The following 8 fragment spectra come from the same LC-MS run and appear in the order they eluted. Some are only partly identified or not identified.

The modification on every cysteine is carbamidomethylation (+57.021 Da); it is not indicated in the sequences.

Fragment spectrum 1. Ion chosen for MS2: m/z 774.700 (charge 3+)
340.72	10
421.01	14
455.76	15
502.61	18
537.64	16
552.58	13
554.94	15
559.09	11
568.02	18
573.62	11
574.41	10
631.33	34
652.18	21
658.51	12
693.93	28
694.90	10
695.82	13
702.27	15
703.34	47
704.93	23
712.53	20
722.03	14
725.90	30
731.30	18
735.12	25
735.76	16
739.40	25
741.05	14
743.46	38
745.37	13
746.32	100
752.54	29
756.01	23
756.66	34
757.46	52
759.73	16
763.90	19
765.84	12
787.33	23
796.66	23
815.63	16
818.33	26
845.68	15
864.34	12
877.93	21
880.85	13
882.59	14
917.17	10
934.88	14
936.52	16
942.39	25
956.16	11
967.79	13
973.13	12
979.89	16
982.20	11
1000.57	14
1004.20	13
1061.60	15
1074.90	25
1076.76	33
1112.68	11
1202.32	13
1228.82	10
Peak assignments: 568.02 = y4, 631.33 = b13^2+, 703.34 = b15^2+, 731.30 = y5 or b7, 796.66 = y15^2+ or b17^2+, 818.33 = y6, 877.93 = b18^2+, 1061.60 = y9, 1076.76 = y20^2+
Candidates:
1) VAFNKNGGSLGESGSVSYMFDR | very likely

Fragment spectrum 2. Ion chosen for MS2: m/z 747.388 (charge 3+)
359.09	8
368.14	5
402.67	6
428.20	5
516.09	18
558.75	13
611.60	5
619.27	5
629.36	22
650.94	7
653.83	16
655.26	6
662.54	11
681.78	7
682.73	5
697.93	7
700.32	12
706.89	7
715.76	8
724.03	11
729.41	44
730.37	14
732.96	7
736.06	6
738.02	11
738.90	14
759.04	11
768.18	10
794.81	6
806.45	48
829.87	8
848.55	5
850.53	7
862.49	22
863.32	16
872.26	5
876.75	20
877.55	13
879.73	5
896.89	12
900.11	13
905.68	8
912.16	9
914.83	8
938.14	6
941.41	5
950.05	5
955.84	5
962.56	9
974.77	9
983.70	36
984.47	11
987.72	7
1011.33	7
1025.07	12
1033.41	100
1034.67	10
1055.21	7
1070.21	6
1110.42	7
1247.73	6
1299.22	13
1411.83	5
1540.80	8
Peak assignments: 516.09 = y4, 629.36 = y5, 697.93 = b13-H2O^2+, 700.32 = y6, 706.89 = b13^2+, 768.18 = b7, 806.45 = b15^2+, 850.53 = y15^2+, 905.68 = y16-H2O^2+ or y16-NH3^2+, 914.83 = y16^2+, 941.41 = y8, 974.77 = b18-H2O^2+, 983.70 = b18^2+, 1033.41 = b19^2+, 1540.80 = b14
Candidates:
1) IDALQQVESAEDLQALNQVR | near certain

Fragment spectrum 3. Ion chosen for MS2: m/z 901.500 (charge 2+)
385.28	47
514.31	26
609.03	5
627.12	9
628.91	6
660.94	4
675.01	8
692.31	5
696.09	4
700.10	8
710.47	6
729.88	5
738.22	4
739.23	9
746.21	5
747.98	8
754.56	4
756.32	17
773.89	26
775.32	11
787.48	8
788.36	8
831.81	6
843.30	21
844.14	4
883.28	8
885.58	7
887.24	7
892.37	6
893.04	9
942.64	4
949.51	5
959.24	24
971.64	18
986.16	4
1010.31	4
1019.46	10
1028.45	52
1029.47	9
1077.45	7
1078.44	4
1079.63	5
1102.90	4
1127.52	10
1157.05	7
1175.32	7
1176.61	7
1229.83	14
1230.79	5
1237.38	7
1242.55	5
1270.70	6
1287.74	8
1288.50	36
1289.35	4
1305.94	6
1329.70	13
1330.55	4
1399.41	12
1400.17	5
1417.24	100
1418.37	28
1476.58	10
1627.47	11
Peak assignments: 385.28 = y3, 514.31 = y4, 627.12 = y5, 675.01 = b6, 738.22 = y6-H2O, 739.23 = y6-NH3 or y13^2+, 746.21 = a7, 756.32 = y6 or b7-H2O, 788.36 = y14^2+, 843.30 = y7, 844.14 = y7 isotope, 892.37 = precursor-H2O^2+, 959.24 = b9, 971.64 = y8, 1010.31 = y9-H2O, 1028.45 = y9, 1127.52 = y10, 1175.32 = b11, 1242.55 = y11, 1270.70 = b12-H2O, 1288.50 = b12, 1289.35 = b12 isotope, 1329.70 = y12, 1330.55 = y12 isotope, 1399.41 = b13-H2O, 1417.24 = b13, 1418.37 = b13 isotope, 1476.58 = y13, 1627.47 = b15
Candidates:
1) ILVFSDVGQSELEPIR | very likely

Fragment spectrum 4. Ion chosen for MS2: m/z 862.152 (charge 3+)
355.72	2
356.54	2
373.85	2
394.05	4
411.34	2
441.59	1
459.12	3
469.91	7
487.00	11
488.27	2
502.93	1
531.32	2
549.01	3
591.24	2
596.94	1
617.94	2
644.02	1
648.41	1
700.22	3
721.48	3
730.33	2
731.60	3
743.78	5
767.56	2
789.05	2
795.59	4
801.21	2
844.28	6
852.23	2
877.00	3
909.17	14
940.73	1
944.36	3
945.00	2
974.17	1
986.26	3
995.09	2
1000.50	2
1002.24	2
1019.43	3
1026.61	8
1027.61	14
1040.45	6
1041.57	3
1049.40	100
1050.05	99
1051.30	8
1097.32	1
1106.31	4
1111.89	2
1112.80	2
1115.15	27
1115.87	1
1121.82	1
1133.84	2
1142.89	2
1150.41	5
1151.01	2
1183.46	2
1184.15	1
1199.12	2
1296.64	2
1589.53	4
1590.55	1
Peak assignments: 487.00 = b5, 700.22 = y20^3+, 795.59 = y15^2+, 909.17 = y17^2+, 1027.61 = b20^2+, 1049.40 = y20^2+, 1106.31 = y21-H2O^2+, 1115.15 = y21^2+, 1151.01 = y22^2+
Candidates:
1) IGNAMPLANIPVGTVIHNIETKPGK | very likely

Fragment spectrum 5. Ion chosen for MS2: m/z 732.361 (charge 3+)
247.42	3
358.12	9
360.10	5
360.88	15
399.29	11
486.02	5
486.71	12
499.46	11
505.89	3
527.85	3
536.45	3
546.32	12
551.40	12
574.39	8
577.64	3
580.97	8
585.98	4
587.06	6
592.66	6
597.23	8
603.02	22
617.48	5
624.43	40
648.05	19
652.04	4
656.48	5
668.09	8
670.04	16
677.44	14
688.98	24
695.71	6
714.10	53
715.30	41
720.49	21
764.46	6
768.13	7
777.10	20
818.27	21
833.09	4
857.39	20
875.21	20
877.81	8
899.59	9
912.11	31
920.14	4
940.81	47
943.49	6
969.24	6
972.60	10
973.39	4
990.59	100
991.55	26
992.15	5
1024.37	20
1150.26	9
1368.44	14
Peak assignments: 617.48 = b6, 624.43 = y11-H2O^2+, 818.27 = b15^2+, 875.21 = y16^2+, 940.81 = y17^2+, 972.60 = y9-H2O, 990.59 = y9, 991.55 = y9 isotope
Candidates:
1) TITMGISLLDCIDSDGEKAR | very likely

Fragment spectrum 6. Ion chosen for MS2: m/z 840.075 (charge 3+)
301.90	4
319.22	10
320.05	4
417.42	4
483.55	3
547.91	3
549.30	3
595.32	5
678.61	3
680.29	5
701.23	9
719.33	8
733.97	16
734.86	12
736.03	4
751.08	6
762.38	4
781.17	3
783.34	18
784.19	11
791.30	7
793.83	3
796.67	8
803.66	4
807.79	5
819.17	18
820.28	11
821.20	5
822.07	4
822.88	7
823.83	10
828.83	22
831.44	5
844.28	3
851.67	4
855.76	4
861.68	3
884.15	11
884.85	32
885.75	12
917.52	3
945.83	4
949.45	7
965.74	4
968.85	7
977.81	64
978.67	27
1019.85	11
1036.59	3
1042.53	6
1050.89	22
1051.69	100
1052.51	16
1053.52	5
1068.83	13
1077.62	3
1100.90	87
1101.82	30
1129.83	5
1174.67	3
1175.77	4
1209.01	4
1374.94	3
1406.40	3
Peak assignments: 319.22 = b3, 417.42 = y3, 701.23 = y19^3+, 791.30 = b8-NH3, 884.85 = y16^2+, 977.81 = y18^2+, 1050.89 = y19^2+, 1051.69 = b20^2+, 1100.90 = y20^2+
Candidates:
1) NGFVM(+15.99)GEGAGILM(+15.99)LENLDHALER | very likely

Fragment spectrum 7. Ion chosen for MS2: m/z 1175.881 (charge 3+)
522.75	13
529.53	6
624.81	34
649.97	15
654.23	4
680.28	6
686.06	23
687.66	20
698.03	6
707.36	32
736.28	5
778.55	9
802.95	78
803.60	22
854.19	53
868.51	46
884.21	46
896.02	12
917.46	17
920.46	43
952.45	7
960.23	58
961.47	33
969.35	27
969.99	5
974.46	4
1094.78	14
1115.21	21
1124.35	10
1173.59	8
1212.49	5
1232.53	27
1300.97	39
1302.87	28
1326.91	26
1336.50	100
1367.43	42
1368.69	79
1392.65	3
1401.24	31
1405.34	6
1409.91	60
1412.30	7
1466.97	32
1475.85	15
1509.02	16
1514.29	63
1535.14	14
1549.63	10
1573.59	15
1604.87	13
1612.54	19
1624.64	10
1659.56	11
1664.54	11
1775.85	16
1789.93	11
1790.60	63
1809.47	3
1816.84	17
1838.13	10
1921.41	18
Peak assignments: 707.36 = y6, 802.95 = y14^2+, 854.19 = y7, 868.51 = y15^2+, 896.02 = b16^2+, 952.45 = b17-H2O^2+, 960.23 = y17^2+, 1232.53 = y21^2+, 1300.97 = b23^2+, 1336.50 = b24^2+, 1401.24 = b25-H2O^2+, 1409.91 = b25^2+, 1549.63 = y27^2+, 1659.56 = b15-H2O, 1790.60 = b16
Candidates:
1) ISNIVDEGSFDEWNALMPEENPLAFPGYENK | toss-up

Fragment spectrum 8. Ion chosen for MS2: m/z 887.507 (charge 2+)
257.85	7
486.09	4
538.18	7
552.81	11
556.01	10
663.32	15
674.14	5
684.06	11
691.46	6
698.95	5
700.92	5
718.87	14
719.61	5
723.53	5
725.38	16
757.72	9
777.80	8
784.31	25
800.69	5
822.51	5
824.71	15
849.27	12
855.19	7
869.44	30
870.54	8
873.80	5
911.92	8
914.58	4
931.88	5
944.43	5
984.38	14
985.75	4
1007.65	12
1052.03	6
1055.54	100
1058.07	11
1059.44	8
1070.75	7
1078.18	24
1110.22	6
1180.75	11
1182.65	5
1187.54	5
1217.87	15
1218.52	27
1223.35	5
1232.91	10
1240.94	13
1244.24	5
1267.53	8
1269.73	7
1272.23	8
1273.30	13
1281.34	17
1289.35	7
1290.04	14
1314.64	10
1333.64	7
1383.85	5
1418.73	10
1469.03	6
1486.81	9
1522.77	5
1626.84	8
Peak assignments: 486.09 = y4, 538.18 = b5-H2O, 556.01 = b5, 1055.54 = y9, 1187.54 = b10, 1218.52 = y10, 1418.73 = y12, 1626.84 = y14-H2O
Candidates:
1) EILEAYPELETLLLK | very likely

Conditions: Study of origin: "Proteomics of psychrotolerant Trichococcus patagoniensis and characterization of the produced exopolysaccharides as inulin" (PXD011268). The origin of the sample is Trichococcus patagoniensis. Proteins were digested with trypsin. Instrument used: LTQ Orbitrap. Fragmentation used: CID. Fragment tolerance: 0.5 m/z.